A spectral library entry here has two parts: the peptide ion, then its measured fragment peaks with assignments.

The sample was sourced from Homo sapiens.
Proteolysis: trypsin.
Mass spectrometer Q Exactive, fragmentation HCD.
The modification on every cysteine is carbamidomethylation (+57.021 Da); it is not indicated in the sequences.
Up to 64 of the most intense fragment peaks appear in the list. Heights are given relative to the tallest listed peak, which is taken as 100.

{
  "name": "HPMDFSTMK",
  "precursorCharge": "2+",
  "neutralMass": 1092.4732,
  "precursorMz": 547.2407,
  "peak_list": {"110.071": [100, "imm. H"], "112.087": 4, "113.070": 5, "115.087": 5, "116.071": 4, "120.080": [14, "imm. F"], "129.102": [26, "y1-H2O"], "130.086": [17, "y1-NH3"], "136.075": 10, "138.066": 4, "145.097": 4, "147.112": [18, "y1"], "153.101": 7, "157.096": 47, "158.102": 9, "171.075": 5, "173.092": 7, "173.128": 8, "175.118": 23, "187.107": 5, "189.086": 5, "201.101": 5, "201.125": 10, "205.100": 23, "207.095": 9, "217.080": 10, "225.829": 5, "227.102": 4, "233.094": 11, "235.119": [17, "b2"], "278.151": [5, "y2"], "316.149": 4, "344.126": [11, "internal-PMD"], "348.149": [12, "b3-H2O"], "375.132": 5, "442.275": 4, "478.712": [11, "y8^2"], "481.184": [3, "b4"], "494.236": 6, "506.245": 4, "538.237": [29, "precursor-H2O^2"], "539.749": 3, "539.923": 23, "540.256": 15, "540.593": 4, "543.266": 4, "543.769": 8, "544.271": 9, "549.299": 4, "593.306": 7, "593.803": 8, "594.307": 9, "613.300": [4, "y5"], "650.817": 6, "651.321": 8, "651.817": 11, "700.842": 3, "701.340": 24, "701.843": 29, "702.343": 62, "728.326": [4, "y6"], "767.862": 4, "859.370": [8, "y7"], "956.419": [13, "y8"]}
}
How sure: secure